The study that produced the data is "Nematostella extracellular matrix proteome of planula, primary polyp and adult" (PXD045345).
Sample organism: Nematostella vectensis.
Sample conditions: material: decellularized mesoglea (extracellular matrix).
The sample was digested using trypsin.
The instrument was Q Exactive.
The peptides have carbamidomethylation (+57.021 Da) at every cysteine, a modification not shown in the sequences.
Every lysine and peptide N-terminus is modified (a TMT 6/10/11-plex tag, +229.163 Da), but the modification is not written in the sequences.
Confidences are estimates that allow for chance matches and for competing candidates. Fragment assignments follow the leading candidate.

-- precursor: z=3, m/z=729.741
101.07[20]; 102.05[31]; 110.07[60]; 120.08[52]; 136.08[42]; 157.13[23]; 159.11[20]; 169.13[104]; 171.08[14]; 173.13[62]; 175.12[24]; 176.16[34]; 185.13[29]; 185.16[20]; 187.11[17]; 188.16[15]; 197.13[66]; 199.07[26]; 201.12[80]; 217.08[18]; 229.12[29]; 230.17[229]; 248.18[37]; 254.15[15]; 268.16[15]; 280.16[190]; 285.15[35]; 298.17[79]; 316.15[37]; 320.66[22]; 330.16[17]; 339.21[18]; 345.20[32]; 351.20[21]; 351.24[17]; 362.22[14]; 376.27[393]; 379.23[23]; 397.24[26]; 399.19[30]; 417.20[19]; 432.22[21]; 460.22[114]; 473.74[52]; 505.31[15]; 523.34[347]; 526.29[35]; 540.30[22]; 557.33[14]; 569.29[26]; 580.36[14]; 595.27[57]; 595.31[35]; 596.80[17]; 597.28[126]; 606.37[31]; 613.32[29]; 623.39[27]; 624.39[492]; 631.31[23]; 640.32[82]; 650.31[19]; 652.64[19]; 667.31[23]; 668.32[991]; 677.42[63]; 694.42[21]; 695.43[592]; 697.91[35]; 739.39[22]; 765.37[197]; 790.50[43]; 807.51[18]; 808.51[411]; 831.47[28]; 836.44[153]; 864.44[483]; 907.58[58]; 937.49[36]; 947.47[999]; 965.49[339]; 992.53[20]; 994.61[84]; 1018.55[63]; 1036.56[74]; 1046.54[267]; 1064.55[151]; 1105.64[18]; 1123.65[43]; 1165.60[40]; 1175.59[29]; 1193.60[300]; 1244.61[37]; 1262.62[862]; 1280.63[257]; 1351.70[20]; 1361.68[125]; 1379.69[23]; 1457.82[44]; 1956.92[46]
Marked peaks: 376.27 (y1), 523.34 (y2), 624.39 (y3), 695.43 (y4), 808.51 (y5), 907.58 (y6), 994.61 (y7), 1123.65 (y8), 345.20 (b1), 460.22 (b2), 597.28 (b3), 668.32 (b4), 765.37 (b5), 864.44 (b6), 965.49 (b7), 1064.55 (b8), 1193.60 (b9), 1280.63 (b10), 1379.69 (b11), 677.42 (y4-H2O), 339.21 (y4-H2O²⁺), 790.50 (y5-H2O), 1105.64 (y8-H2O), 650.31 (b4-H2O), 947.47 (b7-H2O), 1046.54 (b8-H2O), 1175.59 (b9-H2O), 1262.62 (b10-H2O), 1361.68 (b11-H2O), 569.29 (a3), 640.32 (a4), 836.44 (a6), 937.49 (a7), 1036.56 (a8), 1165.60 (a9), 1351.70 (a11), 157.13 (internal IA-CO), 159.11 (internal SV-CO), 169.13 (internal PV-CO), 173.13 (internal VT-CO), 185.13 (internal IA), 187.11 (internal SV), 197.13 (internal PV), 199.07 (internal ES-H2O), 201.12 (internal VT), 217.08 (internal ES), 229.12 (internal VE), 268.16 (internal APV), 280.16 (internal PVT-H2O), 298.17 (internal PVT), 316.15 (internal VES), 330.16 (internal TVE), 397.24 (internal PVTV), 417.20 (internal TVES), 526.29 (internal PVTVE), 613.32 (internal PVTVES), 102.05 (E immonium), 110.07 (H immonium), 120.08 (F immonium), 230.17 (cleaved tag)
Matches:
- DDHAPVTVESVIATFK (confidence 99%)
Explained intensity: 90% | Backbone bonds with an ion: 15 of 15 | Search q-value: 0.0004 | Species: Nematostella vectensis | Precursor neutral mass: 2186.201 Da